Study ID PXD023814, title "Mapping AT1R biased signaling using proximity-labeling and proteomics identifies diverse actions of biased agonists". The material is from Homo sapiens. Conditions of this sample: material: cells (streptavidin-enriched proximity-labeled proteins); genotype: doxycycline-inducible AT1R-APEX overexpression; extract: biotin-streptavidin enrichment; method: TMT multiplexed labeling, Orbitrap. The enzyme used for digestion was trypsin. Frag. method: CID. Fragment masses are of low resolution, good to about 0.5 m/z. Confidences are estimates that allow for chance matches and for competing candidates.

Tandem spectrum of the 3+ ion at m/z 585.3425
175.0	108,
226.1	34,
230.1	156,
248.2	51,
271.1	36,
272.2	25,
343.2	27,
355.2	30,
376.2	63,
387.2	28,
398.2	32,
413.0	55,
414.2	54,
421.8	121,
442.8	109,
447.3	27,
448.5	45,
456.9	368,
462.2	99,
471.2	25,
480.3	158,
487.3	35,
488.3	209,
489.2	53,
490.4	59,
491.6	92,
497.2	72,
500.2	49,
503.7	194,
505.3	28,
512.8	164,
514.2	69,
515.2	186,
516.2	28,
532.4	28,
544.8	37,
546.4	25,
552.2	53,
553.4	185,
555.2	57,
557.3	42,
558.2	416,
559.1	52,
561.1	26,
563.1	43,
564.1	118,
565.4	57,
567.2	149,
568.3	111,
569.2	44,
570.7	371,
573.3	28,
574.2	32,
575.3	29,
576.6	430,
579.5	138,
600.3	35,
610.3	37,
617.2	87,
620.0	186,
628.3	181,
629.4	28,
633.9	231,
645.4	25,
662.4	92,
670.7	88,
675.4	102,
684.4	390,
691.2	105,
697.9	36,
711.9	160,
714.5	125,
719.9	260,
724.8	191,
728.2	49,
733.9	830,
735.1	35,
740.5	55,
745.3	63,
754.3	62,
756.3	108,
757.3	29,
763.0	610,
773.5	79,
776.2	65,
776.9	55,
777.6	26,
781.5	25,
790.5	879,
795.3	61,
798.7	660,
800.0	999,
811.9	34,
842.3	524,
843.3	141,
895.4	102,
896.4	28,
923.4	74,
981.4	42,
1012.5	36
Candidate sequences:
- [+229.1629]-PSTLQRPQETVIR, confident, 99%
Chemical formula: C73[13C]4H133N22[15N]O23
Intensity explained: 39%
From protein: Afadin (AFDN, P55196)
Organism: Homo sapiens
Residues the ladder does not order: none
Peak identities: b12²⁺ (790.5) | b11²⁺ (733.9) | y7 (842.3) | b10²⁺ (684.4) | b6²⁺ (456.9) | b9²⁺ (633.9) | y4 (488.3) | b3 (515.2) | b4 (628.3) | y7 iso1 (843.3) | precursor-H2O³⁺ (579.5) | y12²⁺ (714.5) | y7²⁺ (421.8) | y9²⁺ (564.1) | y1 (175.0) | b5 (756.3) | b10-H2O²⁺ (675.4) | y11²⁺ (670.7) | y5 (617.2) | y6 (745.3) | y4 iso1 (489.2) | b5 iso1 (757.3) | b3 iso1 (516.2) | b4 iso1 (629.4) | y3 (387.2)